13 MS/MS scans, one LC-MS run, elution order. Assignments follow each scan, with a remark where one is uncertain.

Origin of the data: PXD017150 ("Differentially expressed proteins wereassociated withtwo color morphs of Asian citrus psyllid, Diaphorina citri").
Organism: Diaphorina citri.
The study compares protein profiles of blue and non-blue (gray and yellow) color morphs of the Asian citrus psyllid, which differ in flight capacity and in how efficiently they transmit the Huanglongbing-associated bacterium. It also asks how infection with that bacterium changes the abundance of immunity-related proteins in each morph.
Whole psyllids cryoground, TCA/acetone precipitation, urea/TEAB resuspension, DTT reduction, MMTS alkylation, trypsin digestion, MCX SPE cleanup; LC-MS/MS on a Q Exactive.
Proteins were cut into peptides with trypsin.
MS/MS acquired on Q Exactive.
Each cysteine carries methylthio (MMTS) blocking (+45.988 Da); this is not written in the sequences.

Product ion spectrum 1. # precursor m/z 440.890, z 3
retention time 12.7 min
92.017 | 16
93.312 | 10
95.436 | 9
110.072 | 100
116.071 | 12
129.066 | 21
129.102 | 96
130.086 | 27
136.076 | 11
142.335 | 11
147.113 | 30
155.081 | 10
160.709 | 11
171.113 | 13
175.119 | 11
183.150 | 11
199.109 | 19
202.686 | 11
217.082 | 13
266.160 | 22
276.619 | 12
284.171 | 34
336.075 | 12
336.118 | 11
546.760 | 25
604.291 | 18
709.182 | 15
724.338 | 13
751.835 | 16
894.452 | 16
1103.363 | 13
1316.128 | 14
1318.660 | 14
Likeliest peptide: unassigned

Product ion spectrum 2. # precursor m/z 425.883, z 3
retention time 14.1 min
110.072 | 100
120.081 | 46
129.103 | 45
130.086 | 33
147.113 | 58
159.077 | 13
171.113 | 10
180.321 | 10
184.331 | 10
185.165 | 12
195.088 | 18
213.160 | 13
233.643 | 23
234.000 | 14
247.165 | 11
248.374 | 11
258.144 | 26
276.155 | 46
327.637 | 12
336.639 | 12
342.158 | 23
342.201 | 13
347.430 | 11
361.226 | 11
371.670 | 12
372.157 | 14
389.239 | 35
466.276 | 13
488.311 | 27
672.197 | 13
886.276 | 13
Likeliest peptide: unassigned

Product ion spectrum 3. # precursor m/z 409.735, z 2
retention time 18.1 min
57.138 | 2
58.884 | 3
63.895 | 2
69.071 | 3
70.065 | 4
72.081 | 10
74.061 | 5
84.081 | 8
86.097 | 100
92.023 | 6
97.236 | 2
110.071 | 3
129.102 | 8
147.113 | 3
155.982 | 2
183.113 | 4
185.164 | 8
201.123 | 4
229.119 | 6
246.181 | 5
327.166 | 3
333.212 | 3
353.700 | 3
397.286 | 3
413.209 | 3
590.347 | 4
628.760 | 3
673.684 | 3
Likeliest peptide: IDGSLSVK
Assignment confidence: 0.55
Labelled peaks:
57.138 | 2 = ?
58.884 | 3 = ?
63.895 | 2 = ?
69.071 | 3 = ?
70.065 | 4 = ?
72.081 | 10 = imm. V
74.061 | 5 = ?
84.081 | 8 = imm. K-NH3
86.097 | 100 = imm. L/I
92.023 | 6 = ?
97.236 | 2 = ?
110.071 | 3 = ?
129.102 | 8 = y1-H2O
147.113 | 3 = y1
155.982 | 2 = ?
183.113 | 4 = ?
185.164 | 8 = ?
201.123 | 4 = a2
229.119 | 6 = b2
246.181 | 5 = y2
327.166 | 3 = ?
333.212 | 3 = y3
353.700 | 3 = ?
397.286 | 3 = ?
413.209 | 3 = ?
590.347 | 4 = y6
628.760 | 3 = ?
673.684 | 3 = ?

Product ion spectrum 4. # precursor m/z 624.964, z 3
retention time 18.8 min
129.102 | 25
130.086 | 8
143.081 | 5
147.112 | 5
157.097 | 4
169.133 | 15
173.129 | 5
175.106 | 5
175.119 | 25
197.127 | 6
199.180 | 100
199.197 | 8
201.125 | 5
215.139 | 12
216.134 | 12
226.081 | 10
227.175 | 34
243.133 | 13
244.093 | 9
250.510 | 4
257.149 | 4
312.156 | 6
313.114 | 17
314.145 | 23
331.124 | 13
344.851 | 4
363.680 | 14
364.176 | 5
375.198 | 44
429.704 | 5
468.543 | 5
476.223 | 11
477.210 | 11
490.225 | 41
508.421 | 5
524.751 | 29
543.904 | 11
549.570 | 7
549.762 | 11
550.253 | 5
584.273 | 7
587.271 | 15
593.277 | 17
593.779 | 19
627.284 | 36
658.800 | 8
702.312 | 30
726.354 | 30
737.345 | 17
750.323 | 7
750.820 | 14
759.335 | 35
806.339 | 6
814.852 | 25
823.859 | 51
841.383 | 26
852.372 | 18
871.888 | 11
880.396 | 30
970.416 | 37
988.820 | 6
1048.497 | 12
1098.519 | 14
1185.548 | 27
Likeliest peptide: none found

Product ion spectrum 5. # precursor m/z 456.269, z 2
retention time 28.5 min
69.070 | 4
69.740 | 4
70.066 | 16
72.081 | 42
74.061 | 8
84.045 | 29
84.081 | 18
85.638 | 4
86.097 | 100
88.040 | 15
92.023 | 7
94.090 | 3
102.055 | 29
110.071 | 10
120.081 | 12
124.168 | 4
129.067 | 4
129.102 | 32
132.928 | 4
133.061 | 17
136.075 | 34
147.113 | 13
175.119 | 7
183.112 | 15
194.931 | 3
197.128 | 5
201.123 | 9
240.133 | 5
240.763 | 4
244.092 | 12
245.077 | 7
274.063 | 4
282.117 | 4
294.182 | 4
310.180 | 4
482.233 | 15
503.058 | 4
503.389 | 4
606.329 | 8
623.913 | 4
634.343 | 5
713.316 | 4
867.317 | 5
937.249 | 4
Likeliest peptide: no confident match

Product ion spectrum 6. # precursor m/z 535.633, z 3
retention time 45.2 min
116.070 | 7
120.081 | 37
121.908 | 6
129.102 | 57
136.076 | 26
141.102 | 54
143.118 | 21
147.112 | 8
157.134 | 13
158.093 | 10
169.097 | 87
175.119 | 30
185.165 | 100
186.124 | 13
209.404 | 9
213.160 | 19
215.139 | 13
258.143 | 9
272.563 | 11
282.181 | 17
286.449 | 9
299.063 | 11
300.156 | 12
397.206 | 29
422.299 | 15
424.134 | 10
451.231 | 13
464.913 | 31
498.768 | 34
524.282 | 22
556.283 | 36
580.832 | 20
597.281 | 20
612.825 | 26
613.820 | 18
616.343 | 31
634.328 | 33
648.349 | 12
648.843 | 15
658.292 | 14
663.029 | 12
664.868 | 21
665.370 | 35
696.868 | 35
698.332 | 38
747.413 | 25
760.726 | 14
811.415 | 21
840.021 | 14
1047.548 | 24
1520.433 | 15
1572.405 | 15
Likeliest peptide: no confident match

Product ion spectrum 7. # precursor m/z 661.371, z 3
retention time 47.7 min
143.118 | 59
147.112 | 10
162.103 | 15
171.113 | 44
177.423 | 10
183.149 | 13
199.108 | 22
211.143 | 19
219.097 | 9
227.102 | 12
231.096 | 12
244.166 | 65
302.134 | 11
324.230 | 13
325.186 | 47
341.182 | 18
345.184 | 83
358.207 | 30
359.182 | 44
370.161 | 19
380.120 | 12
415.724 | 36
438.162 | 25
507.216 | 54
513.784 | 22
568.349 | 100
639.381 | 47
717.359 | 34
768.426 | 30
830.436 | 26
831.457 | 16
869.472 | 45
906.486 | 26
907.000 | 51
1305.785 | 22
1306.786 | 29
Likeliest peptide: unidentified

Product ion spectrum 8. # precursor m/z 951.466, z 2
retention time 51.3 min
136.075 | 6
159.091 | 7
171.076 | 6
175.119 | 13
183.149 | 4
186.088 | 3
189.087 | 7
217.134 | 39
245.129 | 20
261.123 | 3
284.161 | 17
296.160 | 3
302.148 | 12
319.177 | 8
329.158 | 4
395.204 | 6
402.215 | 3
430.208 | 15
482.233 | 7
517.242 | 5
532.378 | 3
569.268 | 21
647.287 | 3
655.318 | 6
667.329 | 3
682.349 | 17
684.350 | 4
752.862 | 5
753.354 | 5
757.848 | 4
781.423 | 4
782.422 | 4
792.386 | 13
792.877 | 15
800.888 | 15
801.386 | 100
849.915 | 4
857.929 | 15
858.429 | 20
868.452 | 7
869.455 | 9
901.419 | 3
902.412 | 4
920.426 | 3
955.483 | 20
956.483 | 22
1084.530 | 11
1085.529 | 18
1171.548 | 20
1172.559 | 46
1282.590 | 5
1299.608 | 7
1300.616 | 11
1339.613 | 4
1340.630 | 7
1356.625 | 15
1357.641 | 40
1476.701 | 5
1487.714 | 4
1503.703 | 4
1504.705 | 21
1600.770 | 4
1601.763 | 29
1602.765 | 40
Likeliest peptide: no peptide assigned

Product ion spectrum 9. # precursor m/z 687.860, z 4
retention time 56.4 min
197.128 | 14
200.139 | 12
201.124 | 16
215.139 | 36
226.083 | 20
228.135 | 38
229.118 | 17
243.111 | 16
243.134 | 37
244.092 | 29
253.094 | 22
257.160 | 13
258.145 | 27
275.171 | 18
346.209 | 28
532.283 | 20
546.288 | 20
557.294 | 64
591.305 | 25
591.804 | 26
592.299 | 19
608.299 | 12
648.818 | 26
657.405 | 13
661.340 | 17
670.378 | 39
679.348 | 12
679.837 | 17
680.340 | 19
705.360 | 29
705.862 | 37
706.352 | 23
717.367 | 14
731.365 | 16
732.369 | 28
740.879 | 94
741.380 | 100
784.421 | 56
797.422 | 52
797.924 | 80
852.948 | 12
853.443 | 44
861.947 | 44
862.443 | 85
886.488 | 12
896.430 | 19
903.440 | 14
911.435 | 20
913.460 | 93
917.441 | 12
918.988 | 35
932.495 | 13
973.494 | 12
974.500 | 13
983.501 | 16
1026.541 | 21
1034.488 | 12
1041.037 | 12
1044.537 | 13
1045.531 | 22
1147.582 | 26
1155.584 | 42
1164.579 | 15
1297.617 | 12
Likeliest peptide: no confident match

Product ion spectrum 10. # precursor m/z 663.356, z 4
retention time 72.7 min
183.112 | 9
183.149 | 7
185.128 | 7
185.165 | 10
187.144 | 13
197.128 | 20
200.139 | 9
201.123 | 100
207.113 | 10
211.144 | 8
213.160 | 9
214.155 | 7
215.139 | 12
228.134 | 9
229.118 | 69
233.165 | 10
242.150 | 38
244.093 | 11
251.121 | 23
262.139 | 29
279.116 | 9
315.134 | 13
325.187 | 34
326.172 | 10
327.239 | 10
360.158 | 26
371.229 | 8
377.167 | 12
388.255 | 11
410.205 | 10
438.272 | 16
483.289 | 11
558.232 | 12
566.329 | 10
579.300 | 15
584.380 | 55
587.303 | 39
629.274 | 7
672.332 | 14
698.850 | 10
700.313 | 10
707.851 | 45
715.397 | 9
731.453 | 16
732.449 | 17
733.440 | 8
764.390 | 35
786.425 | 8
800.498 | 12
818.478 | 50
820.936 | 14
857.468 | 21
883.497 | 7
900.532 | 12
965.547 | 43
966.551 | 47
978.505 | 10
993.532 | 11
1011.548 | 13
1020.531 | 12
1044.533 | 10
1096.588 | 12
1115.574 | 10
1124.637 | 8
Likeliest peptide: none found
A peptide near this m/z would explain some peaks: IGALQTLADQLIAADHYAAKPIDDK [z=4] - b3 242.150, y2 262.139, y3 377.167, b5 483.289, y5 587.303, y6 715.397, y8 857.468, b10 1011.548, y9 1020.531, b11 1124.637

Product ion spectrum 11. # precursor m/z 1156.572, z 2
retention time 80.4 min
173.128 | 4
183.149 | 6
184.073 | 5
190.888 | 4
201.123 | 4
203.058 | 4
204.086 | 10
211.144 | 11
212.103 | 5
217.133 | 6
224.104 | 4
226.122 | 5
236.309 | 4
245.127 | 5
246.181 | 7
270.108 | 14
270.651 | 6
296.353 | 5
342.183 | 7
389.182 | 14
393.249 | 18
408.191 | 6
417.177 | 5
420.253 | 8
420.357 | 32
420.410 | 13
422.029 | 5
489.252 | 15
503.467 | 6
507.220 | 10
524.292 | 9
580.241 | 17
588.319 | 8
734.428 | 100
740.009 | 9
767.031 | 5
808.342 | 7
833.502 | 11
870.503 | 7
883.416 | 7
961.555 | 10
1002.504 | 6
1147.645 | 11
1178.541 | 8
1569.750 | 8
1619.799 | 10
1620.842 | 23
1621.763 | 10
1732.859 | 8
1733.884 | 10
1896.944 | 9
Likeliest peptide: unassigned

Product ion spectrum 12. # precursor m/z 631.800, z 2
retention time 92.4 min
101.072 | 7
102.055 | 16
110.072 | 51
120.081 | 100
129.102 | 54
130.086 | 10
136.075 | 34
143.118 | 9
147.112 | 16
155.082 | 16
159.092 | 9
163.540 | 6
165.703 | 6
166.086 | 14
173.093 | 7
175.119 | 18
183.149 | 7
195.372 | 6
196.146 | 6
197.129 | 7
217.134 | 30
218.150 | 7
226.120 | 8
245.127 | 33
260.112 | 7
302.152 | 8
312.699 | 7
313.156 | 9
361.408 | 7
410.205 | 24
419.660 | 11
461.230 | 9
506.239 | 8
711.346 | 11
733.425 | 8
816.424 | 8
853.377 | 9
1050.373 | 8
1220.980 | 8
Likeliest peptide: GPSFYPGFPFF
Assignment confidence: 0.80
Labelled peaks:
101.072 | 7 = ?
102.055 | 16 = ?
110.072 | 51 = ?
120.081 | 100 = imm. F
129.102 | 54 = ?
130.086 | 10 = ?
136.075 | 34 = imm. Y
143.118 | 9 = ?
147.112 | 16 = ?
155.082 | 16 = b2
159.092 | 9 = ?
163.540 | 6 = ?
165.703 | 6 = ?
166.086 | 14 = y1
173.093 | 7 = ?
175.119 | 18 = ?
183.149 | 7 = ?
195.372 | 6 = ?
196.146 | 6 = ?
197.129 | 7 = ?
217.134 | 30 = ?
218.150 | 7 = ?
226.120 | 8 = ?
245.127 | 33 = ?
260.112 | 7 = ?
302.152 | 8 = ?
312.699 | 7 = ?
313.156 | 9 = y2
361.408 | 7 = ?
410.205 | 24 = y3
419.660 | 11 = ?
461.230 | 9 = ?
506.239 | 8 = ?
711.346 | 11 = y6
733.425 | 8 = ?
816.424 | 8 = ?
853.377 | 9 = b8
1050.373 | 8 = ?
1220.980 | 8 = ?

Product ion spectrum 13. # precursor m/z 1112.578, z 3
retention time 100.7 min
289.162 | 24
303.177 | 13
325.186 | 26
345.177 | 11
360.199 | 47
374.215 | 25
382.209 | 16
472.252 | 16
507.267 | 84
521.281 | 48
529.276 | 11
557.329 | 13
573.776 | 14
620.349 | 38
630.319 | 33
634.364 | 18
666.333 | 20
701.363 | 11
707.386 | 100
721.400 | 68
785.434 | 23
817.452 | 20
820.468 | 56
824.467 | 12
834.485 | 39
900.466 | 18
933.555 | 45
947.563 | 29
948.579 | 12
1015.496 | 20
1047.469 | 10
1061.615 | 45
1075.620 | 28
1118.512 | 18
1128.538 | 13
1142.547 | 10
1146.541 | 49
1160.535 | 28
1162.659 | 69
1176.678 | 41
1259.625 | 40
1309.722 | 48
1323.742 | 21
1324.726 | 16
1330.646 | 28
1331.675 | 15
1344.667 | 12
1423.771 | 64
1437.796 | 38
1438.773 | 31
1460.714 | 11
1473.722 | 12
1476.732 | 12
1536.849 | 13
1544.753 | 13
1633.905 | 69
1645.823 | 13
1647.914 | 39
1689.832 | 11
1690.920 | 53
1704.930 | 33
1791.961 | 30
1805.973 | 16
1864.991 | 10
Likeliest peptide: unidentified